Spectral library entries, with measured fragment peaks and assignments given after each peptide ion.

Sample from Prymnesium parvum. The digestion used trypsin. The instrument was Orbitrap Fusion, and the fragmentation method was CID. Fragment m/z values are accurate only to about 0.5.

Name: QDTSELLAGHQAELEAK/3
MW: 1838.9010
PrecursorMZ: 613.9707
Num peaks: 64
213.08 43
218.12 94 y2+
226.23 38
244.15 58 b2+
288.17 63
290.04 34
341.27 88
347.12 41 y3+
354.23 34
359.23 515
379.13 58
387.11 38
415.27 60
461.52 43
481.37 32
491.79 203 y9++
500.24 65
508.96 45
517.72 34
520.21 47
526.09 132
527.26 384
533.15 48
534.74 52
544.15 32 b5-NH3+
547.14 46
572.08 37
583.87 260 y11++
589.30 34 y5+
589.83 35
590.71 34
594.97 34
595.40 62
595.89 105
596.40 89
596.91 45
601.84 70
602.23 64
602.65 80
604.87 482
607.93 999 prec-H2O+++
631.92 44
640.40 316 y12++
657.26 145 b6-NH3+
660.51 39
681.89 35
704.92 85 y13++
707.35 34
739.93 66
742.54 57
748.44 111 y14++
770.38 95 b7-NH3+ or y7-H2O+
788.38 44 y7+
798.25 34
798.89 89 y15++
802.96 62
803.44 34
819.58 33
835.90 44
841.46 85 b8-NH3+
856.51 40 y16++
882.40 50
912.05 54
1042.56 33
P(correct): 99%

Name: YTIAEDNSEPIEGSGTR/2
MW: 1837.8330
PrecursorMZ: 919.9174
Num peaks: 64
333.25 45 y3+
360.16 39 b3-H2O+
378.09 20
399.20 22
415.16 22
420.21 40 y4+
447.23 20
449.30 51 b4+
475.39 20
477.26 183 y5+
530.21 22
532.23 25
560.25 62 b5-H2O+
588.34 20 y6-H2O+
606.30 180 y6+
653.83 72
654.34 68
675.23 20
693.35 40 b6+
725.82 78
726.27 64
731.39 21 y14++
787.83 77
789.32 35 b7-H2O+
790.35 22
791.42 23
798.32 32
807.35 50 b7+
816.49 999 y8+
876.41 29 b8-H2O+
877.41 28
894.43 37 b8+
896.63 22
901.41 20
902.01 63
902.45 31
910.16 26
910.96 114 prec-H2O++
911.42 34
945.51 164 y9+
987.45 44
988.50 51
1005.44 202 b9-H2O+
1006.47 84
1023.36 103 b9+
1023.76 86
1032.55 138 y10+
1146.60 113 y11+
1215.49 24
1216.61 31 b11-NH3+
1233.63 54 b11+
1243.62 26 y12-H2O+
1261.57 201 y12+
1262.63 51 y12+ M+1
1306.73 101
1307.68 30
1345.36 20
1362.58 101 b12+
1373.60 25 y13-NH3+
1390.66 196 y13+
1450.71 51
1451.56 23
1461.62 94 y14+
1506.78 30 b14+
P(correct): 99%

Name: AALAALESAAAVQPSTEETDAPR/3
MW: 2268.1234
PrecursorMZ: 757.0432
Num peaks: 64
272.22 211 y2+
343.21 122 y3+
398.29 148 b5+
400.27 49
458.29 113 y4+
470.73 58 b11++
511.25 108 b6+
511.57 85
520.32 357 b12++
520.82 74
533.80 52
542.73 47
543.16 80
551.79 906 y10++
552.36 103
559.27 152 y5+
584.29 77 b13++
606.81 129 y11-H2O++
615.84 494 y11++
616.45 110
640.44 184 b7+
657.32 86
665.37 134 y12++
665.93 48
688.38 129 y6+
700.88 168 y13++
701.40 54
713.33 49
727.24 87
727.56 64
736.37 97 y14++
736.90 48
744.95 48
745.34 48
747.90 58
748.28 55
748.59 64
780.46 62 b9-H2O+
798.51 118 b9+
815.39 89 y16++
817.41 103 y7+
851.46 72 b10-H2O+
869.48 276 b10+
870.48 48 b10+ M+1
879.91 80 y17++
888.31 53
918.49 60 y8+
936.43 90 y18++
936.89 48
940.53 615 b11+
941.52 116 b11+ M+1
959.50 71
999.46 127 b21++
999.97 52
1021.43 51
1039.59 975 b12+
1040.56 245 b12+ M+1
1084.45 64 y10-H2O+
1102.14 68
1102.54 999 y10+
1103.47 240 y10+ M+1
1167.62 283 b13+
1168.62 91 b13+ M+1
1230.61 96 y11+
P(correct): 99%

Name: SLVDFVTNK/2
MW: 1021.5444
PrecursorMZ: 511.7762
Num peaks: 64
159.17 11
173.17 358 a2+
175.12 13
183.21 12
193.12 18
201.15 354 b2+
211.15 17
215.18 14
221.05 17
247.12 20
255.17 50
261.12 51 y2+
289.16 11
300.20 138 b3+
316.14 16
331.29 18
334.22 30
344.27 15
345.15 25 y3-NH3+
362.25 167 y3+
388.37 29
401.10 34
401.73 38
404.63 15
406.79 13
411.78 104 y7++
415.18 76 b4+
423.77 12
429.21 12
454.85 13
455.30 64
459.35 11
460.35 12
461.30 92 y4+
488.72 16
493.31 17
494.32 63
502.21 49
502.72 117 prec-H2O++
503.21 65
529.20 11
544.28 28 b5-H2O+
562.35 62 b5+
574.30 19
575.40 24
608.39 115 y5+
622.50 15
643.34 36 b6-H2O+
653.38 13
659.78 13
661.35 98 b6+
687.56 11
688.77 43
689.40 99
723.40 491 y6+
744.42 14
762.39 23 b7+
775.53 19
802.41 25
812.53 93
822.47 999 y7+
823.46 12 y7+ M+1
848.46 18
876.56 11
P(correct): 99%

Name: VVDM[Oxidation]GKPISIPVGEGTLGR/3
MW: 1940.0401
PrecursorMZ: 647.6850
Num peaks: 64
197.15 18
232.20 17 y2+
345.22 23
383.21 26
434.25 64
434.75 22
440.30 16
443.27 999 y9++ or b4-H2O+
443.82 224
446.27 29 y4+
448.23 49
461.23 22 b4+
463.22 55
472.30 36 b9++
479.21 25
499.83 31 y10++
503.30 124 y5+
504.35 21 y5+ M+1
505.84 41
511.83 23
514.90 112
515.50 20
519.98 136 b10-H2O++
521.02 15
528.80 149 b10++
529.31 70
547.25 24
568.33 22
577.33 46 b11++
609.40 24
617.76 28
626.86 93 b12++
627.40 48
632.40 66 y6+
635.91 20
638.82 29
689.01 19
689.41 303 y7+
690.39 48 y7+ M+1
719.90 42 b14++
720.42 18
741.00 17
743.36 16
748.39 16
751.34 31
788.50 83 y8+
789.49 25 y8+ M+1
800.79 27
811.36 17
828.42 33
856.41 28 b8+
857.50 18 b8+ M+1
858.61 19
867.55 18
872.00 132 y17++
872.52 75
885.53 633 y9+
886.50 162 y9+ M+1
925.53 32 b9-H2O+
943.50 68 b9+
944.57 20 b9+ M+1
1038.60 18
1056.64 537 b10+
1057.62 180 b10+ M+1
P(correct): 99%